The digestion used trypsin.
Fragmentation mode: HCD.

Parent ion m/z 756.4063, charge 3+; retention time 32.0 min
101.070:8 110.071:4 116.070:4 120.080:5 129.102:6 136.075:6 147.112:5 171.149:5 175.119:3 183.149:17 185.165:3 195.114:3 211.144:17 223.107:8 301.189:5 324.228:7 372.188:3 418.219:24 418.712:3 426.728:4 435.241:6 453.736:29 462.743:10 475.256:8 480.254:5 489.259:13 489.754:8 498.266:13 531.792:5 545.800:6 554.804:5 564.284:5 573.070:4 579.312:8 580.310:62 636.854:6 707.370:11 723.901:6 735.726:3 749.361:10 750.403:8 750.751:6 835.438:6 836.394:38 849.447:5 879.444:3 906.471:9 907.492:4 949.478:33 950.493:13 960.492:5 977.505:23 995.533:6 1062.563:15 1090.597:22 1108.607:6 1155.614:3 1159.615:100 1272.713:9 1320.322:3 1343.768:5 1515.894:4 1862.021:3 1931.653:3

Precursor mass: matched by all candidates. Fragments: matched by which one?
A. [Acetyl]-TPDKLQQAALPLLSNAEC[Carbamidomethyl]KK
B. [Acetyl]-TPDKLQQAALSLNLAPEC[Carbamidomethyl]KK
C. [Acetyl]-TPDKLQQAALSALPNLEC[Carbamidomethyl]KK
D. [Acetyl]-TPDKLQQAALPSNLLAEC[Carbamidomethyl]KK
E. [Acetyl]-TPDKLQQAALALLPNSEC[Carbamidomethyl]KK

Best fit: A
Matched fragment ions of the b and y series: 16 for A, 14 for B, 13 for C, 14 for D and 13 for E.

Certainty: confident, 99%
Peak identities:
y1+	147.112
y3+	435.241
y4+	564.284
y6+	749.361
y7+	836.394
y8+	949.478
y9+	1062.563
y9++	531.792
y10+	1159.615
y10++	580.310
y11+	1272.713
y11++	636.854
b8++	462.743
b9++	498.266
b10+	1108.607
b10++	554.804
y1-H2O+	129.102
y3-NH3+	418.219
b2-H2O+	223.107
b5-H2O+	579.312
b6-H2O+	707.370
b7-H2O+	835.438
b7-NH3++	418.712
b8-H2O+	906.471
b8-H2O++	453.736
b9-H2O+	977.505
b9-H2O++	489.259
b9-NH3++	489.754
b10-H2O+	1090.597
b10-H2O++	545.800
a1+	116.070
precursor-H2O+++	750.403
int(LP-CO)	183.149
int(LP)	211.144
int(LPL)	324.228
imm. Q	101.070